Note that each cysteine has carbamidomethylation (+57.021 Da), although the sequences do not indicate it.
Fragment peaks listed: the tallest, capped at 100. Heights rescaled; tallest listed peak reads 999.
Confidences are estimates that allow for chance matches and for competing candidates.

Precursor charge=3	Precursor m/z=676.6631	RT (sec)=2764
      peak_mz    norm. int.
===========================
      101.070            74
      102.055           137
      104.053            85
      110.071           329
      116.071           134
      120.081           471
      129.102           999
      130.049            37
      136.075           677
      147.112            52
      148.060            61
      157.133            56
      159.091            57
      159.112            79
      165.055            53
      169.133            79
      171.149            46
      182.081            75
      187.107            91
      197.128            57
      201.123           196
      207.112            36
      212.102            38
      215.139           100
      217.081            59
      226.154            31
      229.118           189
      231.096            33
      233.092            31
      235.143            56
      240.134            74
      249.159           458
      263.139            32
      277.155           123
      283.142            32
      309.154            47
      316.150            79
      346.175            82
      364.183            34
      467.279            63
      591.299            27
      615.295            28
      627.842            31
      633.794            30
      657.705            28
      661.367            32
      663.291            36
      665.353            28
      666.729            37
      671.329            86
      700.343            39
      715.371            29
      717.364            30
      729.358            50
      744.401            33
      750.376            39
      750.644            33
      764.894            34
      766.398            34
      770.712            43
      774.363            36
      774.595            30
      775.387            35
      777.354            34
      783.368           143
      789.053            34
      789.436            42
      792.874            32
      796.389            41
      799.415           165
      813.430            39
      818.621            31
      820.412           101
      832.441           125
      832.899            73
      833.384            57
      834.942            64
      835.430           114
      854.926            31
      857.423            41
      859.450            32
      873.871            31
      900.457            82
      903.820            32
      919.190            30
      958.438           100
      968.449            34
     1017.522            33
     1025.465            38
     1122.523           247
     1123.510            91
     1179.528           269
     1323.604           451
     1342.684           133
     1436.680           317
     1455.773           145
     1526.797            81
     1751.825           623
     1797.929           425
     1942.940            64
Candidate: LYSVELGSGPGGDMTAKMSK 99%
Bonds covered: 12 of 19
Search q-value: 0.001
From protein: Potassium-transporting ATPase alpha chain 1 (Atp4a, Q64436)
Residues: 9-28
Peak labels: 102.06 (immonium E), 104.05 (immonium M), 129.10 (y1-18), 136.08 (immonium Y), 147.11 (y1), 212.10 (internal-GPG), 249.16 (a2), 277.16 (b2), 316.15 (internal-SVE), 346.18 (b3-18), 364.18 (b3), 633.79 (y13^2), 665.35 (y6), 744.40 (b7-18), 774.36 (y16-18^2), 783.37 (y16^2), 832.90 (y17^2), 968.45 (y9), 1025.47 (y10), 1122.52 (y11), 1179.53 (y12), 1323.60 (y14), 1436.68 (y15), 1751.83 (y18)

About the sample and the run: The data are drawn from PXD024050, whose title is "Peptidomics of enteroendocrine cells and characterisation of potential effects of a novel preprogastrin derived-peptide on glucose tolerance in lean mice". The biological material was derived from Mus musculus. Digestion: none; peptides measured without protease treatment. The instrument in this experiment was Q Exactive.